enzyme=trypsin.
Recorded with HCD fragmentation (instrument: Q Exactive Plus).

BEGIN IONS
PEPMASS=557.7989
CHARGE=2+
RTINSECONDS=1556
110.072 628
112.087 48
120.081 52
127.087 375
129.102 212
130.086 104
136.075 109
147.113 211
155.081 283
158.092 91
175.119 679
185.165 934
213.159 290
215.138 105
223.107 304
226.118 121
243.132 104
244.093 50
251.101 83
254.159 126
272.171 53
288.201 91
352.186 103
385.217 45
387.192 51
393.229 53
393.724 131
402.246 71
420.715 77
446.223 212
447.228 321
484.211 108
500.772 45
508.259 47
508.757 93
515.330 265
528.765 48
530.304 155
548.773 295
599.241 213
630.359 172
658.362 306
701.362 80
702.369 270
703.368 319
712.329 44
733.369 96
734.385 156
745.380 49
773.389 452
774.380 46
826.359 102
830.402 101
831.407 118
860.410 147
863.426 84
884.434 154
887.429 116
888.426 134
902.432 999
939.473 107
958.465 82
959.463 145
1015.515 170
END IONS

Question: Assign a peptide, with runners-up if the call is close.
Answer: VLEDQQNIR
Certainty: 99%
Alternative assignments: none found

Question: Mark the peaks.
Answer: y7 902.432, a2 185.165, y1 175.119, y6 773.389, y5 658.362, b2 213.159, y8 1015.515, y4 530.304, y1-NH3 158.092, y2 288.201, y3 402.246, immonium R-NH3 112.087, y8²⁺ 508.259, y3-NH3 385.217

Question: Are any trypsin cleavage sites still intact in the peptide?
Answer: Zero.

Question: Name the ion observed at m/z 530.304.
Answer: Assignment for m/z 530.304: y4, i.e. the last 4 residues (QNIR), charge 1+.

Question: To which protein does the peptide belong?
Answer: F-box only protein 32 (FBXO32, Q969P5), residues 156 to 164.